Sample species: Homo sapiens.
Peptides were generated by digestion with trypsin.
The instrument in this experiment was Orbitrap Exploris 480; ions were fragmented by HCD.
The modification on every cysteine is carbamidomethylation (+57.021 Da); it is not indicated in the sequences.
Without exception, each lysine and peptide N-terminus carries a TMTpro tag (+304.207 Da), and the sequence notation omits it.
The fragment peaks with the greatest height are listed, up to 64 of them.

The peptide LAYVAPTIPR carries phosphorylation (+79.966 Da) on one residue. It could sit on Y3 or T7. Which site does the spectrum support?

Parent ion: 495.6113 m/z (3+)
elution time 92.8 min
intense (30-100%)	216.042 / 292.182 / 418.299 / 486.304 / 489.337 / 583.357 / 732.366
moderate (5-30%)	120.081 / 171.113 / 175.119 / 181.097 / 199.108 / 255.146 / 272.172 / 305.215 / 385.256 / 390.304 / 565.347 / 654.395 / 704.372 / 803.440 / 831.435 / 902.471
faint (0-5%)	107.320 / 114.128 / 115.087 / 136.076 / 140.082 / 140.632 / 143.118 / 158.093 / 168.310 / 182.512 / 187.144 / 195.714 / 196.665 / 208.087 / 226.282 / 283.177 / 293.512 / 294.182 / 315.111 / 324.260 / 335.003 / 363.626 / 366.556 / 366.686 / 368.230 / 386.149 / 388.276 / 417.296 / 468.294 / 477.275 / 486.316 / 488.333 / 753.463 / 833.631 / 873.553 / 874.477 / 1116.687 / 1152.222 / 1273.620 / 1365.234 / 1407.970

The site turns out to be Y3: LAY[Phospho]VAPTIPR. y4 at 486.304, y5 at 583.357 and b3 at 732.366: consistent with Y3, not with T7.

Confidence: very high
Marked peaks: 136.076 is immonium Y, 143.118 is internal VA-CO, 158.093 is y1-NH3, 171.113 is internal VA, 175.119 is y1, 181.097 is internal PT-H2O, 199.108 is internal PT, 216.042 is immonium Y(ph), 255.146 is y2-NH3, 272.172 is y2, 283.177 is y5-H2O++, 292.182 is y5++, 305.215 is tag ion, 368.230 is y3-NH3, 385.256 is y3, 390.304 is a1, 418.299 is b1, 468.294 is y4-H2O, 486.304 is y4, 489.337 is b2, 565.347 is y5-H2O, 583.357 is y5, 654.395 is y6, 704.372 is a3, 732.366 is b3, 753.463 is y7, 803.440 is a4, 831.435 is b4, 874.477 is a5, 902.471 is b5